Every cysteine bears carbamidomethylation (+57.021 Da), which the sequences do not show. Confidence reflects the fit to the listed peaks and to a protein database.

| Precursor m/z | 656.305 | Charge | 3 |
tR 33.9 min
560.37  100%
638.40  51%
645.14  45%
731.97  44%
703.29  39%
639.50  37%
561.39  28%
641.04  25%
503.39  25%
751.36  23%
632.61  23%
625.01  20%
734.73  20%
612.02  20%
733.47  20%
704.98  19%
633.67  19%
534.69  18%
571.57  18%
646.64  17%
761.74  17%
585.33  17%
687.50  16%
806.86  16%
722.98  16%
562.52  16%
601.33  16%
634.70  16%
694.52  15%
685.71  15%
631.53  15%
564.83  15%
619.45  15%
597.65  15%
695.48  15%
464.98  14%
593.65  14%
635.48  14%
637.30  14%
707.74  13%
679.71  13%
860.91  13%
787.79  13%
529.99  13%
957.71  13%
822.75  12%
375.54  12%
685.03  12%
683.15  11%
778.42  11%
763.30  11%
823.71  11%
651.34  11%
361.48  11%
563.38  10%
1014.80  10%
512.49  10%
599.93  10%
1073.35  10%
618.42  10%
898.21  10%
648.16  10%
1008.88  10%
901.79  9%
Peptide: no confident match
Neutral mass: 1965.893 Da

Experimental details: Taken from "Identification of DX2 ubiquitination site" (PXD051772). The sample was taken from Homo sapiens. Sample conditions: strain: HEK293T; material: cell lysate; genotype: strep-tagged DX2 expression; treatment: vehicle (DMSO); extract: Strep-Tactin pull-down of DX2. Digest: trypsin. The instrument was LTQ Orbitrap, and the fragmentation method was CID. Fragment tolerance: 0.5 m/z.